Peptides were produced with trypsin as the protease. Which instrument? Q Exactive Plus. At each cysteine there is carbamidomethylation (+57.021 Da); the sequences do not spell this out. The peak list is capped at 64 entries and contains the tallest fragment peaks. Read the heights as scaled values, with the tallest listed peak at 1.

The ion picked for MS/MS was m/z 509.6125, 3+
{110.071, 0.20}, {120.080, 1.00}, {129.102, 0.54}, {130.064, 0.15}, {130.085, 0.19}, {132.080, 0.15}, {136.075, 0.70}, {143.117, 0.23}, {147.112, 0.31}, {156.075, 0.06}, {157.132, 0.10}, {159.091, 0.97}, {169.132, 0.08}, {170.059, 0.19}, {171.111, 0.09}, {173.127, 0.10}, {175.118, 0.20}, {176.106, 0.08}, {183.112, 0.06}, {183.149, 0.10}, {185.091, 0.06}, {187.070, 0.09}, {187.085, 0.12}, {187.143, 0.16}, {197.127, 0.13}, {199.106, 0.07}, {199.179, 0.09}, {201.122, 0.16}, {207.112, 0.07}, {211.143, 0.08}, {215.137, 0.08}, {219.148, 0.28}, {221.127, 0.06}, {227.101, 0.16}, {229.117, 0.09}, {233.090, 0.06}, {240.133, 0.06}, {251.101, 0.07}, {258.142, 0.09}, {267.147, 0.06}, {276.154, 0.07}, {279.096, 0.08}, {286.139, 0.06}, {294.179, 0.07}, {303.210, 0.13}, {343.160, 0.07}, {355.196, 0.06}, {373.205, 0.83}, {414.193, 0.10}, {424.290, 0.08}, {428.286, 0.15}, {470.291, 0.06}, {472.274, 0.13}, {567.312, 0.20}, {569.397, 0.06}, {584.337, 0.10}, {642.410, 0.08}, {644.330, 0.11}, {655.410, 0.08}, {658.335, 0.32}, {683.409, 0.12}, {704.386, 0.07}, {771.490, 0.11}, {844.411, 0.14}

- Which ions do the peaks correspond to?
  147.112 = y(1); 276.154 = y(2); 373.205 = y(3); 472.274 = y(4); 658.335 = y(6); 844.411 = y(7); 470.291 = b(4); 584.337 = b(5); 683.409 = b(6); 129.102 = y(1)-H2O; 130.085 = y(1)-NH3; 258.142 = y(2)-H2O; 355.196 = y(3)-H2O; 414.193 = y(7)-NH3²⁺; 169.132 = b(3)-H2O²⁺; 567.312 = b(5)-NH3; 655.410 = a(6); 286.139 = int(GEV); 343.160 = int(LDN); 159.091 = imm(W)

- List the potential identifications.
  KLLDNVWGEVPEK
Certainty: very strong, 99%